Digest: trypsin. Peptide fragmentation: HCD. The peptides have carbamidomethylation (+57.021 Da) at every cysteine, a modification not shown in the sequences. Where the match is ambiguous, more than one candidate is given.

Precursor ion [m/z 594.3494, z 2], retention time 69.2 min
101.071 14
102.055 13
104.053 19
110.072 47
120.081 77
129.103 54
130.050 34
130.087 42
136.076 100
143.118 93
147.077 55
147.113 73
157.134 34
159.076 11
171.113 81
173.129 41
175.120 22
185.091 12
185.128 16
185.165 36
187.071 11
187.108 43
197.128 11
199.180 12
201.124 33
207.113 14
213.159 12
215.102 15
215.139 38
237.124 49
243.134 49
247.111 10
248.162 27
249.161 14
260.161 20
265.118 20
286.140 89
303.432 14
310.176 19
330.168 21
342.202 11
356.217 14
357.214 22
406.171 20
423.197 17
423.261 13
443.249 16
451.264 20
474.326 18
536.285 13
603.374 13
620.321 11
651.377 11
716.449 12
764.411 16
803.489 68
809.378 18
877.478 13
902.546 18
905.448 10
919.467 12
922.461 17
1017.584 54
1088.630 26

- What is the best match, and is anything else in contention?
  1. VADVSLELLTK (99%)

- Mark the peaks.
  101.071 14 ?
102.055 13 Imm-E
104.053 19 ?
110.072 47 ?
120.081 77 ?
129.103 54 y1-H2O
130.050 34 ?
130.087 42 y1-NH3
136.076 100 ?
143.118 93 a2
147.077 55 ?
147.113 73 y1
157.134 34 ?
159.076 11 ?
171.113 81 b2
173.129 41 ?
175.120 22 ?
185.091 12 ?
185.128 16 ?
185.165 36 ?
187.071 11 ?
187.108 43 ?
197.128 11 ?
199.180 12 ?
201.124 33 ?
207.113 14 ?
213.159 12 ?
215.102 15 ?
215.139 38 ?
237.124 49 ?
243.134 49 ?
247.111 10 ?
248.162 27 y2
249.161 14 ?
260.161 20 ?
265.118 20 ?
286.140 89 b3
303.432 14 ?
310.176 19 ?
330.168 21 internal SLE
342.202 11 ?
356.217 14 internal LEL
357.214 22 ?
406.171 20 ?
423.197 17 ?
423.261 13 ?
443.249 16 internal SLEL
451.264 20 ?
474.326 18 y4
536.285 13 ?
603.374 13 y5
620.321 11 ?
651.377 11 ?
716.449 12 y6
764.411 16 ?
803.489 68 y7
809.378 18 ?
877.478 13 ?
902.546 18 y8
905.448 10 ?
919.467 12 ?
922.461 17 ?
1017.584 54 y9
1088.630 26 y10